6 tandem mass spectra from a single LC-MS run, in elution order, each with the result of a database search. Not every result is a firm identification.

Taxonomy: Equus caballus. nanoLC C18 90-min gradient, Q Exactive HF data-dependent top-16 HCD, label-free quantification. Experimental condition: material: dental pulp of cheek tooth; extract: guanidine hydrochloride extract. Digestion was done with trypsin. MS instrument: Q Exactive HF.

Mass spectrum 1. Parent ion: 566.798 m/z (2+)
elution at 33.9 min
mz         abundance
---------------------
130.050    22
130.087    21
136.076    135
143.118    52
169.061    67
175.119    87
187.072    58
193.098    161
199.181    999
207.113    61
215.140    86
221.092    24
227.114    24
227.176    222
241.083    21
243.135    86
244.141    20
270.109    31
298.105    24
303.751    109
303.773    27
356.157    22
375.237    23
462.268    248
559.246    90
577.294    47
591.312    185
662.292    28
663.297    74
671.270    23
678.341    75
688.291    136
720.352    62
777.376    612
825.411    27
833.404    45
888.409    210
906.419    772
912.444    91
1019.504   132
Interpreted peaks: y3 (375.24), y4 (462.27), y5 (591.31), y6 (720.35), y7 (777.38), y8 (906.42), y9 (1019.50), b2 (227.18), y8-H2O (888.41), a2 (199.18), int. EG-H2O (169.06), int. EG (187.07), int. LE-CO (215.14), int. LE (243.14), int. SR (244.14)
Leading candidate: LLEGEESRIS
ID confidence: secure, 99%
Modifications: none
Chemical formula: C47H81N13O19
Bond coverage: 7 of 9
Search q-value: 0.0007

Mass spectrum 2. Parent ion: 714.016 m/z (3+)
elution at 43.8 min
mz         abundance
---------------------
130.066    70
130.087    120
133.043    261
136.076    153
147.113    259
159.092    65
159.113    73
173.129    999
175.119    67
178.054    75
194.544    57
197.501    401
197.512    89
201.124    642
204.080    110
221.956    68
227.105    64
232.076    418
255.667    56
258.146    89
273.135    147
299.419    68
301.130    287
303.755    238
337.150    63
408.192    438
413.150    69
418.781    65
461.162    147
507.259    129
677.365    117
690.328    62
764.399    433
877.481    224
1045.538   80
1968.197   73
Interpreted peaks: y1 (147.11), y3 (408.19), y4 (507.26), y6 (677.37), y7 (764.40), y8 (877.48), b2 (201.12), y1-NH3 (130.09), y10-NH3 (1045.54), a2 (173.13), int. LSG (258.15), imm C(cam) (133.04)
Leading candidate: TVISNQM[Oxidation]C[Carbamidomethyl]QGQLSGIVC[Carbamidomethyl]TK
ID confidence: probable, 90%
Modifications: oxidation on M7, carbamidomethylation on C8 and carbamidomethylation on C17
Chemical formula: C86H150N26O31S3
Bond coverage: 7 of 18
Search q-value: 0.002
Species: Equus caballus

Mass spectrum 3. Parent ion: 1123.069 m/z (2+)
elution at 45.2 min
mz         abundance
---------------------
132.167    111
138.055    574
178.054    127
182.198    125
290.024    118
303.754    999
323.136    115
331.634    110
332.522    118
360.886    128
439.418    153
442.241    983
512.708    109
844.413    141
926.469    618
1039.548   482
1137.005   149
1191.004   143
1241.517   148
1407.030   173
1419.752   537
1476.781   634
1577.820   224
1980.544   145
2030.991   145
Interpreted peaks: y4 (442.24), y9 (926.47), y10 (1039.55), y14 (1419.75), y15 (1476.78), y16 (1577.82)
Leading candidate: GAQGPP[Oxidation]GSTGPP[Oxidation]GLIGEQGIP[Oxidation]GPR
ID confidence: outside chance, 30%

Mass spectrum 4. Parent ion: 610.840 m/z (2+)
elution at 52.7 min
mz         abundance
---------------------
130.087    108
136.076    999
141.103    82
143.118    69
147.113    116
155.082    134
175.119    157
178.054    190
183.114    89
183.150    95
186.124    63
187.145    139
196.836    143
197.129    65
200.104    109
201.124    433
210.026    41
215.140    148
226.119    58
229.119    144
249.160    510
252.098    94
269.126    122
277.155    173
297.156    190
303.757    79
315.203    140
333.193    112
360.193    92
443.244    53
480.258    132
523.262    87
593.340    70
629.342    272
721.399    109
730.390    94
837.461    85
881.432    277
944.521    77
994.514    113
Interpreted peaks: y1 (147.11), y2 (333.19), y5 (629.34), y6 (730.39), y8 (944.52), b2 (277.16), y1-NH3 (130.09), y3-H2O (443.24), b3-H2O (360.19), a2 (249.16), int. LT-CO (187.15), int. LT-H2O (197.13), int. AQ (200.10), int. LT (215.14), int. PAQ (297.16), imm Y (136.08)
Leading candidate: YLTLTPAQWK
ID confidence: secure, 99%
Modifications: none
Chemical formula: C59H89N13O15
Bond coverage: 5 of 9
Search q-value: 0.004

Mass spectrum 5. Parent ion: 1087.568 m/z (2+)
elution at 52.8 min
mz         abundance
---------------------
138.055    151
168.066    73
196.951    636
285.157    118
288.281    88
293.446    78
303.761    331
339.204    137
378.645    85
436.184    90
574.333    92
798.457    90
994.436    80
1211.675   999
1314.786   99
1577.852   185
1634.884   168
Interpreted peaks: y6 (574.33), y13 (1211.68), y17 (1577.85), y18 (1634.88)
Leading candidate: GSP[Oxidation]GPQGPP[Oxidation]GVP[Oxidation]GPSGLIGITGAR
ID confidence: outside chance, 30%

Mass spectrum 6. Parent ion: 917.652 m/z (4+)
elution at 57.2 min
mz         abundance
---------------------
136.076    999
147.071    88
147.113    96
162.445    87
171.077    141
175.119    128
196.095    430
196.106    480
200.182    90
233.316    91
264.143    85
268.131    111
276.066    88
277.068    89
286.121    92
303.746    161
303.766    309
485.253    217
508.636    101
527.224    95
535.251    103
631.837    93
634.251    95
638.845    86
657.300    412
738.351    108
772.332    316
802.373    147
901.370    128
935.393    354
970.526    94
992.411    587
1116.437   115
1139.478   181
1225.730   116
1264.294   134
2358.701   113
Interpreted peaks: y1 (175.12), y3 (485.25), y5 (657.30), y6 (772.33), y7 (935.39), y8 (992.41), y9 (1139.48), b6-H2O (527.22), int. GP[Oxidation] (171.08), int. P[Oxidation]GP (268.13), int. P[Oxidation]GPP[Oxidation]GP (535.25), imm Y (136.08)
Leading candidate: GSQGSQGP[Oxidation]AGP[Oxidation]P[Oxidation]GPP[Oxidation]GPPGPPGPSGGGYDFGYDGDFYR
ID confidence: outside chance, 5%
Runners-up: GSQGSQGPAGP[Oxidation]PGP[Oxidation]P[Oxidation]GPP[Oxidation]GPPGPSGGGYDFGYDGDFYR, outside chance, 5%; GSQGSQGPAGP[Oxidation]PGP[Oxidation]P[Oxidation]GPPGPP[Oxidation]GPSGGGYDFGYDGDFYR, outside chance, 5%; GSQGSQGP[Oxidation]AGPPGP[Oxidation]P[Oxidation]GPP[Oxidation]GPPGPSGGGYDFGYDGDFYR, outside chance, 5%
Localization is not certain.